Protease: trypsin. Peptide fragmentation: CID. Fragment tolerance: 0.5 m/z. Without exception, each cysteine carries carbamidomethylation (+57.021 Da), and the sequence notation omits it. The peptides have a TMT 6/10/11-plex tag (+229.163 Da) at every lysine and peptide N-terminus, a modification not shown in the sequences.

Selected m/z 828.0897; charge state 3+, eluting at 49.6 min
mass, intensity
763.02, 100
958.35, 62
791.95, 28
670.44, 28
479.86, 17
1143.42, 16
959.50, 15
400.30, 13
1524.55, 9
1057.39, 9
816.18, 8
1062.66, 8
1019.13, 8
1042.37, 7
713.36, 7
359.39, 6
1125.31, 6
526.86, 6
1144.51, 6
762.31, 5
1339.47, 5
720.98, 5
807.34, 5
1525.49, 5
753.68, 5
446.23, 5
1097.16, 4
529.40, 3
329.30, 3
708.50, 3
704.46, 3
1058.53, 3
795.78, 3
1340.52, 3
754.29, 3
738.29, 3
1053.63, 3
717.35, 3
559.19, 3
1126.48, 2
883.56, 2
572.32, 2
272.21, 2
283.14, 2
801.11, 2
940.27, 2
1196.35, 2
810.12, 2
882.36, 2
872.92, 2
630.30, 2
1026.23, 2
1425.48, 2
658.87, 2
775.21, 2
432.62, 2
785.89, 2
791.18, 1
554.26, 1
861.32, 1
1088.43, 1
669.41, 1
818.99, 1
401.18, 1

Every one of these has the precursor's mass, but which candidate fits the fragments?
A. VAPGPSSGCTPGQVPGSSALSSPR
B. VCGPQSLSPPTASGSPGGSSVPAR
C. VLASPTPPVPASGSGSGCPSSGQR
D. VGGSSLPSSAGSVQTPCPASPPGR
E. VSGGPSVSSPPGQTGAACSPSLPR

Choice A, VAPGPSSGCTPGQVPGSSALSSPR. b and y ion matches: 25 for A, 4 for B, 2 for C, 1 for D and 8 for E.

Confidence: very high
Assigned peaks: 329.30: b(1); 400.30: b(2); 401.18: b(2) M+1; 446.23: y(4); 479.86: y(10)²⁺; 529.40: y(11)²⁺; 559.19: y(5); 670.44: y(14)²⁺; 704.46: b(13)-H2O²⁺; 713.36: b(13)²⁺; 717.35: y(7); 720.98: y(15)²⁺; 738.29: b(6); 753.68: b(14)-H2O²⁺; 763.02: b(14)²⁺; 791.95: y(16)-H2O²⁺; 807.34: b(7)-H2O; 883.56: b(17)²⁺; 958.35: y(10); 959.50: y(10) M+1; 1019.13: b(20)²⁺; 1042.37: b(9); 1053.63: b(21)-H2O²⁺; 1057.39: y(11); 1058.53: y(11) M+1; 1062.66: b(21)²⁺; 1097.16: b(22)-H2O²⁺; 1125.31: b(10)-H2O; 1126.48: b(10)-H2O M+1; 1143.42: b(10); 1144.51: b(10) M+1; 1339.47: y(14); 1340.52: y(14) M+1; 1524.55: b(14); 1525.49: b(14) M+1